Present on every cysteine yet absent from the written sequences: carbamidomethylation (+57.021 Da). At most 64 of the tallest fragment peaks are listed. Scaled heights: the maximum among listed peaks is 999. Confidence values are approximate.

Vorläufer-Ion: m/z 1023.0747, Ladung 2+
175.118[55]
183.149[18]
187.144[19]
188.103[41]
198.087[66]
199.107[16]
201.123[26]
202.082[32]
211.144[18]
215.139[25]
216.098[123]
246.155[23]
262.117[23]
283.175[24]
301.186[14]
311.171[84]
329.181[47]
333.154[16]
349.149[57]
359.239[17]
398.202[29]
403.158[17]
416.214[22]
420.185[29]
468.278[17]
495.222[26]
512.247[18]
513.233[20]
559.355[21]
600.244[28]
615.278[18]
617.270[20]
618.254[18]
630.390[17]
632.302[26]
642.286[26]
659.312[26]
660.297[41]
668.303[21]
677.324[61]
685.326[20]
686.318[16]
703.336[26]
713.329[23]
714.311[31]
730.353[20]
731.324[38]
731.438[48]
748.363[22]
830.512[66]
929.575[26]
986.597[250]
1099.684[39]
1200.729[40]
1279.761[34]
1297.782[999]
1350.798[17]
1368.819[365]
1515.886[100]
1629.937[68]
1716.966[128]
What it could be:
1) NTISNFAPTIGVVTASLIAR (firm)
Modified residues: none
Chemical formula: C91H153N25O28
Calculated monoisotopic mass: 2044.1317 Da
Precursor error: +1.5 ppm
Order not fixed by the main ion series: N1-T2, S16-L17
Fragment assignments: y1 at 175.118, internal TI-CO at 187.144, a2 at 188.103, b2-H2O at 198.087, internal PT at 199.107, internal IS at 201.123, internal SN at 202.082, internal TI at 215.139, b2 at 216.098, y2 at 246.155, internal NF at 262.117, a3 at 301.186, b3-H2O at 311.171, b3 at 329.181, internal NFA at 333.154, internal SNF at 349.149, y3 at 359.239, b4-H2O at 398.202, b4 at 416.214, internal SNFA at 420.185, internal PTIGV at 468.278, b5-H2O at 512.247, b5-NH3 at 513.233, y5 at 559.355, y6 at 630.390, b6-H2O at 659.312, b6-NH3 at 660.297, b6 at 677.324, b7-H2O at 730.353, y7 at 731.438, b7 at 748.363, y8 at 830.512, y9 at 929.575, y10 at 986.597, y11 at 1099.684, y12 at 1200.729, y13-H2O at 1279.761, y13 at 1297.782, y14-H2O at 1350.798, y14 at 1368.819, y15 at 1515.886, y16 at 1629.937, y17 at 1716.966

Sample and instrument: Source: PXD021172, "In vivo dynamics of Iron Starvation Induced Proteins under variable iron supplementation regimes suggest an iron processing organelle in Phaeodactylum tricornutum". The material is from Phaeodactylum tricornutum. The sample: material: cells. Protease for the digest: trypsin. Mass spectrometer: Q Exactive Plus.